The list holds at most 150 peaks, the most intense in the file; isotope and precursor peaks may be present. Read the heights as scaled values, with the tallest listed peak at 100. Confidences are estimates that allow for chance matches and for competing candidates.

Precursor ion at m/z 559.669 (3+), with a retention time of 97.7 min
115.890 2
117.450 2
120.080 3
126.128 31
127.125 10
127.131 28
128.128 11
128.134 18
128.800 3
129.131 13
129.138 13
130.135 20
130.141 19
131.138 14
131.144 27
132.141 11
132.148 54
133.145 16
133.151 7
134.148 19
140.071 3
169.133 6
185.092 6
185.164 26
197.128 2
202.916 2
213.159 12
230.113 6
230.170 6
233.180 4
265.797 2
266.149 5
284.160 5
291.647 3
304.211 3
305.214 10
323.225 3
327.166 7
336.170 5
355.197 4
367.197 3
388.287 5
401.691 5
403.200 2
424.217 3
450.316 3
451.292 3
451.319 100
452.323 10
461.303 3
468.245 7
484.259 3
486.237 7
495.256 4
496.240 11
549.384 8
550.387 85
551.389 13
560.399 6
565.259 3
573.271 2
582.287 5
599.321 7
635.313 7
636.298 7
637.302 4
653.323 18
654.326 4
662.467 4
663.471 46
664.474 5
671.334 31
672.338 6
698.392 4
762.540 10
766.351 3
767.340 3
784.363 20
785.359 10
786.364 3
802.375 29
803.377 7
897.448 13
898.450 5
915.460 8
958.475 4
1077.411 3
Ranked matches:
* QTSPVSAMLVLVK(+304.21) | 99%
Modified residues: a TMTpro tag on K13
Calculated mass: 1675.9867 Da
Intensity explained: 85%
Backbone bonds with an ion: 7 of 12
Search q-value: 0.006
From protein: EGF-containing fibulin-like extracellular matrix protein 1 (EFEMP1, Q12805)
Order taken from the database: Q1-T2, S3-A7
Peak assignments: 451.319 -> y1 | 550.387 -> y2 | 132.148 -> tag reporter | 663.471 -> y3 | 126.128 -> tag reporter | 671.334 -> b7 | 802.375 -> b8 | 127.131 -> tag reporter | 131.144 -> tag reporter | 185.164 -> int. LV-CO | 784.363 -> b8-H2O | 130.135 -> tag reporter | 134.148 -> tag reporter | 130.141 -> tag reporter | 653.323 -> b7-H2O | 128.134 -> tag reporter | 133.145 -> tag reporter | 131.138 -> tag reporter | 551.389 -> y2 13C | 897.448 -> b9-H2O | 129.131 -> tag reporter | 129.138 -> tag reporter | 213.159 -> int. LV | 128.128 -> tag reporter | 496.240 -> b5-NH3 | 132.141 -> tag reporter | 127.125 -> tag reporter | 305.214 -> whole tag | 452.323 -> y1 13C | 762.540 -> y4 | 915.460 -> b9 | 486.237 -> int. PVSAM | 803.377 -> b8 13C | 133.151 -> tag reporter | 599.321 -> int. PVSAML | 169.133 -> int. PV-CO | 230.113 -> b2 | 672.338 -> b7 13C | 185.092 -> int. SP | 582.287 -> b6-H2O | 284.160 -> int. SPV | 664.474 -> y3 13C | 266.149 -> int. SPV-H2O | 898.450 -> b9-H2O 13C | 654.326 -> b7-H2O 13C | 495.256 -> b5-H2O | 355.197 -> int. PVSA | 403.200 -> int. SAML | 197.128 -> int. PV

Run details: Species of origin: Homo sapiens. The sample was digested using trypsin. The spectra come from Orbitrap Exploris 480, and fragmentation was by HCD.